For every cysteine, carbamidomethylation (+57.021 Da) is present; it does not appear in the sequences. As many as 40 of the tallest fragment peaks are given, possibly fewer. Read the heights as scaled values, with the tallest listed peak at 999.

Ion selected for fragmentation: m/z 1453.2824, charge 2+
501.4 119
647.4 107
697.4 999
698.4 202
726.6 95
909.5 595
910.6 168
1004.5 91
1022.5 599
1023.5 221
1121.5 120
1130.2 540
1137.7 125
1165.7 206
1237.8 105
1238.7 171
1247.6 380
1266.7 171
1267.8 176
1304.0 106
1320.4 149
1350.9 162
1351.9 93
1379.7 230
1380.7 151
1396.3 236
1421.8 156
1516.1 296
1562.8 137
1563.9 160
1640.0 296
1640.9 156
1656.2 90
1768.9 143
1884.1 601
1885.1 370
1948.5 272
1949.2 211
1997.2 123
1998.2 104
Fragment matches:
m/z 501.4: y4+
m/z 697.4: y6+
m/z 909.5: y8+
m/z 1022.5: y9+
m/z 1137.7: y10+
m/z 1266.7: y11+
m/z 1379.7: y12+
m/z 1516.1: y13+
m/z 1130.2: y20++
m/z 1165.7: y21++
m/z 1247.6: y22++
m/z 1304.0: y23++
m/z 1396.3: y25++
m/z 647.4: b6+
m/z 1640.0: b15+
m/z 1768.9: b16+
m/z 1884.1: b17+
m/z 1997.2: b18+
m/z 1004.5: y9-H2O+
m/z 726.6: b7-H2O+
m/z 698.4: y6+ M+1
m/z 910.6: y8+ M+1
m/z 1023.5: y9+ M+1
m/z 1380.7: y12+ M+1
m/z 1640.9: b15+ M+1
m/z 1885.1: b17+ M+1
m/z 1998.2: b18+ M+1
Assignment: DIAIYAPLTGEFVK(+8.01)IEDIPDPVFAQK(+8.01) - 99%
Molecular formula: C124[13C]12H209N25[15N]4O40
Theoretical neutral mass: 2904.5496 Da
Precursor mass error: +0.2 ppm
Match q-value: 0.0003
Residues the ladder does not order: I2-A3, P7-V13, P19-D20, P21-V22, F23-K26

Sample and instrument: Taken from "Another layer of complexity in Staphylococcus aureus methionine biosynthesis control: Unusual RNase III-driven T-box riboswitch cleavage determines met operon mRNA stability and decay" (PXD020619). The sample was prepared from Staphylococcus aureus subsp. aureus str. Newman. The sample: strain: Newman; material: cells; medium: chemically defined medium without methionine; treatment: methionine addition after methionine deprivation; dose: 10 mM methionine. The peptides result from digestion with trypsin. Fragments were measured at unit resolution, so match them within 0.5 m/z.